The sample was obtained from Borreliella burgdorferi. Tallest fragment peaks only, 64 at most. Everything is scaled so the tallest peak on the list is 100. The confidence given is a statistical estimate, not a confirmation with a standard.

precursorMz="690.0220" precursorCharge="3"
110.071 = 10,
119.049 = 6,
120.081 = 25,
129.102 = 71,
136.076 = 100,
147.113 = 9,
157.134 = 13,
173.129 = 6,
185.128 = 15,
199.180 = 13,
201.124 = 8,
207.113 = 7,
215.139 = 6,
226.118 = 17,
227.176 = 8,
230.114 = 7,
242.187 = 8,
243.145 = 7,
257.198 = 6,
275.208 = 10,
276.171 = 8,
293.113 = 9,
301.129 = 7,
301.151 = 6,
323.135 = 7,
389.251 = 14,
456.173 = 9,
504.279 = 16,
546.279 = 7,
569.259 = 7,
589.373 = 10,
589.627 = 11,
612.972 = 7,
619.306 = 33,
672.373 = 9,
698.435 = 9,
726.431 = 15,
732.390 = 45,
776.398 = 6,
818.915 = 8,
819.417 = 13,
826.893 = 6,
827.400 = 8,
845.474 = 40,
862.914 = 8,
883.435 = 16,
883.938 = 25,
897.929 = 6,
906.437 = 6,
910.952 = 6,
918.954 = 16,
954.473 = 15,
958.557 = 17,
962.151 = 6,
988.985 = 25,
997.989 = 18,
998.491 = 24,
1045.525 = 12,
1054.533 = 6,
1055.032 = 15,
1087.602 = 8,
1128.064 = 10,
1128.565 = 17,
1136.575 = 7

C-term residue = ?
The residue is lysine (K).

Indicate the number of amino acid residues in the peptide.
17 residues in total.

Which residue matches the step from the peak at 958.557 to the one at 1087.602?
A difference of 129.045 is observed; it matches glutamate (E), residue mass 129.043.

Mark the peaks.
120.08 (Imm-F); 129.10 (y1-H2O+); 136.08 (Imm-Y); 147.11 (y1+); 257.20 (y2-H2O+); 275.21 (y2+); 301.15 (internal ATQ); 389.25 (y3+); 504.28 (y4+); 619.31 (b5+); 732.39 (y6+); 845.47 (y7+); 958.56 (y8+); 1087.60 (y9+)

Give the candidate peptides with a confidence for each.
1. [+42.0106]-FKEATQAYEILIDDNKK 99%

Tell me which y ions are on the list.
y1, y2, y3, y4, y6, y7, y8 and y9.

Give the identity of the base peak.
The peak at m/z 136.076 is assigned to Imm-Y, which represents the immonium ion of tyrosine.